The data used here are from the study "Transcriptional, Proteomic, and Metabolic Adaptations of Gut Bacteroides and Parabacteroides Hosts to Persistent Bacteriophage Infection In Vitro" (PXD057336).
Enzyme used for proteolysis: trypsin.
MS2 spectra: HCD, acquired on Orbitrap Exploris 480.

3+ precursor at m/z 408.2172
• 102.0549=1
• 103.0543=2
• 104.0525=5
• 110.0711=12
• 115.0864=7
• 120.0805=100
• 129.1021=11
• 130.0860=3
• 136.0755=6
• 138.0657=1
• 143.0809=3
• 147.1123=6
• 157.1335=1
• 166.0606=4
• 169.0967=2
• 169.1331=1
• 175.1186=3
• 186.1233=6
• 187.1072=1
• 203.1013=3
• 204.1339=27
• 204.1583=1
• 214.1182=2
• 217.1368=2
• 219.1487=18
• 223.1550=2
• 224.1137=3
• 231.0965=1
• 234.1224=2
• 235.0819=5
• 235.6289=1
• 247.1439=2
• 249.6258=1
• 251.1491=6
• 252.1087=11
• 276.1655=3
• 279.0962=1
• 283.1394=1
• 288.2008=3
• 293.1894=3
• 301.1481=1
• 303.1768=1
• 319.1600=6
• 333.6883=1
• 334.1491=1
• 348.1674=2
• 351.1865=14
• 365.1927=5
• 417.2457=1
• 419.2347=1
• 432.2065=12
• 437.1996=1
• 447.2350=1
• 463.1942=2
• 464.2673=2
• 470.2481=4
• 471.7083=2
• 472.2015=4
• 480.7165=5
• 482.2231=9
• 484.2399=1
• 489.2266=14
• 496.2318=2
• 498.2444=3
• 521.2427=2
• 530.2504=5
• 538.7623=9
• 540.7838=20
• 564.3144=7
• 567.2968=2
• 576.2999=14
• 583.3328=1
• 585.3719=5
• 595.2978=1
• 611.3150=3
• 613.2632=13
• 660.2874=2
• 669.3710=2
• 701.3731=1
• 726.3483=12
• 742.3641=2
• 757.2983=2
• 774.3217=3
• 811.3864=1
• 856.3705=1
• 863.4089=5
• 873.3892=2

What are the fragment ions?
y(1) at 175.1186, y(2) at 276.1655, y(8)^2 at 484.2399, y(9)^2 at 540.7838, y(10)^2 at 576.2999, b(2) at 143.0809, b(7) at 669.3710, y(10)-18^2 at 567.2968, a(2) at 115.0864, imm(E) at 102.0549, imm(M) at 104.0525, imm(F) at 120.0805

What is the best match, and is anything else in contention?
AALRAEGFMTR
Probability correct: 99%
Probably co-isolated: FVNHLMYDGK [z=3] - y(1) at 147.1123, y(2) at 204.1339, b(2) at 247.1439, y(3) at 319.1600, y(4) at 482.2231, b(4) at 498.2444, y(5) at 613.2632, y(6) at 726.3483, b(6) at 742.3641, y(7) at 863.4089